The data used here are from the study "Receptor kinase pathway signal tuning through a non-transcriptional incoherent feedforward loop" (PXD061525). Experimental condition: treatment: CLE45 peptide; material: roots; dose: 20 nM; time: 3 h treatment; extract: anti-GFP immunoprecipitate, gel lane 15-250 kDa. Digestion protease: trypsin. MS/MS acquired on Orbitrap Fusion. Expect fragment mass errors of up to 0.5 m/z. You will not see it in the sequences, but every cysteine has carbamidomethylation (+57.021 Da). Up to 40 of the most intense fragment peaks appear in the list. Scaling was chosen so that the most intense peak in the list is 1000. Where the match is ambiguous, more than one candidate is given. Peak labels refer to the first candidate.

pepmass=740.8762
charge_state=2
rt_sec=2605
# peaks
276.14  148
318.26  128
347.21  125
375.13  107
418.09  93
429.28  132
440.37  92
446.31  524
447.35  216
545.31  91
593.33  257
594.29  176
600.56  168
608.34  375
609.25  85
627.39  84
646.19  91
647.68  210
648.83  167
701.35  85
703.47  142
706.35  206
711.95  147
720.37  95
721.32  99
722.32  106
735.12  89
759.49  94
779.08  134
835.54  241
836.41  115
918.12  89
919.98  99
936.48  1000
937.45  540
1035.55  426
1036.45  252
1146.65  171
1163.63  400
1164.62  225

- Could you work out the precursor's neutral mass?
  It is 1479.738 Da, since (m/z − 1.00728) × 2 gives that value.

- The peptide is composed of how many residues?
  Its length is 13 residues.

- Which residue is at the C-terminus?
  Arginine (R).

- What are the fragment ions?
  446.31 y4, 593.33 y5, 706.35 y6, 835.54 y7, 936.48 y8, 1035.55 y9, 1163.63 y10, 318.26 b3, 545.31 b5, 1146.65 y10-NH3, 429.28 y4-NH3 or b4-NH3, 447.35 y4 iso1, 836.41 y7 iso1, 937.45 y8 iso1, 1036.45 y9 iso1, 1164.62 y10 iso1

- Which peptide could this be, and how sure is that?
  VAM(+15.99)QVTELFPSSR
Match confidence: almost certain